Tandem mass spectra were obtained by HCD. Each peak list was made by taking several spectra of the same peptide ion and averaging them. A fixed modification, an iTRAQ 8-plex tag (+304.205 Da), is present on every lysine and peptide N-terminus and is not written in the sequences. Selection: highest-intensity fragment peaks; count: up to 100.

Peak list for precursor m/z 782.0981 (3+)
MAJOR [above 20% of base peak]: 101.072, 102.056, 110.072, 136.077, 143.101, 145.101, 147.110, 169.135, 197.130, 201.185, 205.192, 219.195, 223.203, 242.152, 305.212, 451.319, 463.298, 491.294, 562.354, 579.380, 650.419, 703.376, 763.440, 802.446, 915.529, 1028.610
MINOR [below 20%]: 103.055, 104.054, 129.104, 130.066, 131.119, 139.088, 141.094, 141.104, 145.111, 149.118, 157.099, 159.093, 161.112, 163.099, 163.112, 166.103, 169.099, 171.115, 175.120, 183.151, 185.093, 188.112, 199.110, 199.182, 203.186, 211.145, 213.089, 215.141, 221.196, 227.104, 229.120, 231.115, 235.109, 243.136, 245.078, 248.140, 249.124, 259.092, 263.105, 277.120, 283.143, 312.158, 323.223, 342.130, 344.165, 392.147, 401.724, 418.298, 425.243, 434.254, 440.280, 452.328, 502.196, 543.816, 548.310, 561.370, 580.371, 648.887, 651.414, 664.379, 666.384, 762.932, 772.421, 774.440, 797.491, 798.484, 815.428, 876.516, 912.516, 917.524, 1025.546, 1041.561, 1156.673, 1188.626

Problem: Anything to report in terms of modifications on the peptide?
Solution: None to report.

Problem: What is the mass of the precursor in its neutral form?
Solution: The calculation (m/z − 1.00728) × 3 returns 2343.272 Da.

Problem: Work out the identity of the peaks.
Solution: y1 (451.319) | y2 (579.380) | y3 (650.419) | y4 (797.491) | y5 (912.516) | y6 (1041.561) | y7 (1188.626) | b1 (491.294) | b3 (703.376) | b4 (802.446) | b5 (915.529) | b6 (1028.610) | b7 (1156.673) | y2-H2O (561.370) | y2-NH3 (562.354) | y10-H2O 2+ (762.932) | a1 (463.298) | a4 (774.440) | internal PDV (312.158) | internal FED (392.147) | internal PDVL (425.243) | internal PDVLLQ (666.384) | imm Q (101.072) | imm E (102.056) | imm W (159.093) | whole tag (305.212) | y1 isotope (452.328) | y3 isotope (651.414) | y4 isotope (798.484)

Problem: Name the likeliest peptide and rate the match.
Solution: WPDVLLQFEDFAQK
Probability: 99%

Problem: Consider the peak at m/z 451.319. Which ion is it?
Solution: m/z 451.319 is due to y1, that is, the last residue (K), charge 1+.

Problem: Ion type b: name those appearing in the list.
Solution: b1, b3, b4, b5, b6 and b7.

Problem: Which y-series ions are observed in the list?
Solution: y1, y2, y3, y4, y5, y6 and y7.

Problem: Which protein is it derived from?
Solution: NAD-dependent malic enzyme (maeA, P26616), residues 238 to 251.